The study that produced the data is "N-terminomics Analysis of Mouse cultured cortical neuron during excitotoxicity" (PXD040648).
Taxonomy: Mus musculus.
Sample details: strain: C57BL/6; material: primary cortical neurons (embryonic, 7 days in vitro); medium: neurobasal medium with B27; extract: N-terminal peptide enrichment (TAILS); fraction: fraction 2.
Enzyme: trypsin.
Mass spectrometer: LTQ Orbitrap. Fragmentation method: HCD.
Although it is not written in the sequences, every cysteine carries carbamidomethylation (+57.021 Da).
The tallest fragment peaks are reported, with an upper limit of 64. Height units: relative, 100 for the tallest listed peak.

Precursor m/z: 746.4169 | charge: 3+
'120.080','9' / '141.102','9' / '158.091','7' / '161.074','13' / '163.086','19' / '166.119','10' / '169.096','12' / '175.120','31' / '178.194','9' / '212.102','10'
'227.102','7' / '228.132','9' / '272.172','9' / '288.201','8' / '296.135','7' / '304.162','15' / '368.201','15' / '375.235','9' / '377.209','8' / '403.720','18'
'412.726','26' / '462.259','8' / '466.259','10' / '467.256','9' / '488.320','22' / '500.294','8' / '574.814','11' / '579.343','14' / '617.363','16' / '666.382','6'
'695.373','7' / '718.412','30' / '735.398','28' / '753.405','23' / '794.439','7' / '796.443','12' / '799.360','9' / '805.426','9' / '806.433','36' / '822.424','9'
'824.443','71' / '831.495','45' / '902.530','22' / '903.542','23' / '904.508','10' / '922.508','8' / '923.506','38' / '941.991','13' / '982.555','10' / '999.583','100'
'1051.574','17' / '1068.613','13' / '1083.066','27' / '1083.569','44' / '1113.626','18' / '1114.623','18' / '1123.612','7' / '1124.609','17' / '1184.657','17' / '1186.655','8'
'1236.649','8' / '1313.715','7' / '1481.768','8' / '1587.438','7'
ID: (me2+4)-CK(me2+4)DISSAVQANPALTELSLR
Confidence in the match: fairly confident, 90%
Chemical formula: C95H157[2H]8N27O32S
Error: -2.1 ppm
From protein: Ribonuclease inhibitor (Rnh1, Q91VI7)
Protein positions: 40-59
Species: Mus musculus
Assignments:
175.120	y1
288.201	y2
375.235	y3
488.320	y4
617.363	y5
718.412	y6
831.495	y7
902.530	y8
999.583	y9
500.294	y9++
1113.626	y10
1184.657	y11
1124.609	b10
158.091	y1-NH3
982.555	y9-NH3
695.373	b13-NH3++
923.506	b17-NH3++
1114.623	y10 isotope